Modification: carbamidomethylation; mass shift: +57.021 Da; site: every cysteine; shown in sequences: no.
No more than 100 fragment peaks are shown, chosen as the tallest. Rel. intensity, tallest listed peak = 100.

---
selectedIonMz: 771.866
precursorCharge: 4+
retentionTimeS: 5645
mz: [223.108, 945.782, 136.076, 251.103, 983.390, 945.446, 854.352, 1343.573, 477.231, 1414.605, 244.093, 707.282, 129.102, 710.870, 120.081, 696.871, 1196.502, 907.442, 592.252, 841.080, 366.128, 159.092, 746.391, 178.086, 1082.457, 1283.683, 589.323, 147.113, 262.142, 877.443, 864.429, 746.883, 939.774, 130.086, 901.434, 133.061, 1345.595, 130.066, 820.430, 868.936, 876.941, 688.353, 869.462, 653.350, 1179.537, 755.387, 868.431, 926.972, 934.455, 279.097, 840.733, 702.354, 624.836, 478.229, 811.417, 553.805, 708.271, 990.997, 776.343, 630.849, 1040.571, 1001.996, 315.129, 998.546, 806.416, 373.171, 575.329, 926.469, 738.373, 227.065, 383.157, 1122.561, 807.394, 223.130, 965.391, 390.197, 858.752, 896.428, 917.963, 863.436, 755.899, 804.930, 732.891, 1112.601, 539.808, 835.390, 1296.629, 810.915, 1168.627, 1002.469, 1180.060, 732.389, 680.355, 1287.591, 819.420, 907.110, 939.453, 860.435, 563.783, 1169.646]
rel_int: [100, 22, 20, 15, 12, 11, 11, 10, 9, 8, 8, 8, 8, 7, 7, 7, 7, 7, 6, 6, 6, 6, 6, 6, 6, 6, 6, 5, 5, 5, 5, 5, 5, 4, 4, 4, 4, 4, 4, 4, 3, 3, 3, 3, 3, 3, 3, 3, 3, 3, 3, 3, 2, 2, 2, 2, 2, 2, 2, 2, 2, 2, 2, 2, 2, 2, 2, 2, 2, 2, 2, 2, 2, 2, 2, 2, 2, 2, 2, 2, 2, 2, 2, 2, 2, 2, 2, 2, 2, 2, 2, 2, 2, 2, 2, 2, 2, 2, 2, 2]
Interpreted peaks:
147.113 y1
262.142 y2
390.197 y3
477.231 y4
592.252 y5
707.282 y6
854.352 y7
983.390 y8
1082.457 y9
1196.502 y10
1343.573 y11
1414.605 y12
776.343 y13++
840.733 y22+++
864.429 y23+++
907.110 y24+++
945.446 y25+++
251.103 b2
366.128 b3
624.836 b11++
1001.996 b18++
129.102 y1-H2O
130.086 y1-NH3
373.171 y3-NH3
965.391 y8-H2O
1287.591 y23-NH3++
223.108 a2
244.093 int. DQ
279.097 int. YD
315.129 int. DQA
120.081 Imm-F
136.076 Imm-Y
945.782 y25+++ isotope
First choice: SYDQATSLRILNNGHAFNVEFDDSQDK, very high
Modified residues: none
Formula: C132H198N38O48
Calculated monoisotopic mass: 3083.4221 Da
Explained intensity: 62%
Cleavages seen: 18 of 26
Species: Homo sapiens
Measured neutral mass: 3083.435 Da
Cleavage: one end was not made by the enzyme

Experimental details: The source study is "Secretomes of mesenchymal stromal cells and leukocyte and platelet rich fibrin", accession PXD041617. Source organism: Homo sapiens. Recorded for this sample: material: L-PRF conditioned medium; extract: conditioned medium, 3 kDa ultrafiltration. The protease used was trypsin. The mass spectrometer used was LTQ Orbitrap Elite, with HCD as the fragmentation method.